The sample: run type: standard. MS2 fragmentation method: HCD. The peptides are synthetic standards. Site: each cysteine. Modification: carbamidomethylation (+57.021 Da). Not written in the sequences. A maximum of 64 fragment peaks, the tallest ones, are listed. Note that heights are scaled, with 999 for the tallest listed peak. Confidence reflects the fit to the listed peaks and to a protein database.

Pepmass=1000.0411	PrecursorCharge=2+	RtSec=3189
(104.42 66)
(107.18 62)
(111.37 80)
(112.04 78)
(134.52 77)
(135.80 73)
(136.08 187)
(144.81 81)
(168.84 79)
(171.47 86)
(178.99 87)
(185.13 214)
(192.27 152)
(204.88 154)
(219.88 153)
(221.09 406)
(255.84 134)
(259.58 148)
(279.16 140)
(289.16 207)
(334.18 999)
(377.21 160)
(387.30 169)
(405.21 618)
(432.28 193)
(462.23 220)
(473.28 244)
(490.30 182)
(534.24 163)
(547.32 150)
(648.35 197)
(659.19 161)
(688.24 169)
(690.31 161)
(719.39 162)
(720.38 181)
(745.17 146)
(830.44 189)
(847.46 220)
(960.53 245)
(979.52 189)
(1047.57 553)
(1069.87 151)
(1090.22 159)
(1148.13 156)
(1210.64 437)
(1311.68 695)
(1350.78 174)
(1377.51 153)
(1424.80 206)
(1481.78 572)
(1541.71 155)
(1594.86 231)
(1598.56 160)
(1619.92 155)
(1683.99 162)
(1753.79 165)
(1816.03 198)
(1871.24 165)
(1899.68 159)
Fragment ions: {"y4": 432.28, "y6 +TD": 648.35, "y7 +A": 719.39, "y8 +Q": 847.46, "y9 +L": 960.53, "y10 +S": 1047.57, "y11 +Y": 1210.64, "y12 +T": 1311.68, "y14 +GL": 1481.78, "y15 +L": 1594.86, "b2 +GY": 221.09, "b3 +L": 334.18, "b4 +A": 405.21, "y8-NH3": 830.44, "LA internal": 185.13, "Imm-Y": 136.08}
Putative peptide: GYLALGLTYSLQATDATLK
Conf.: very strong, 99%
Close rivals: -
Molecular formula: C91H147N21O29 | Calculated mass: 1998.0674 Da | Precursor mass error: +0.1 ppm | Cleavages seen: 12 of 18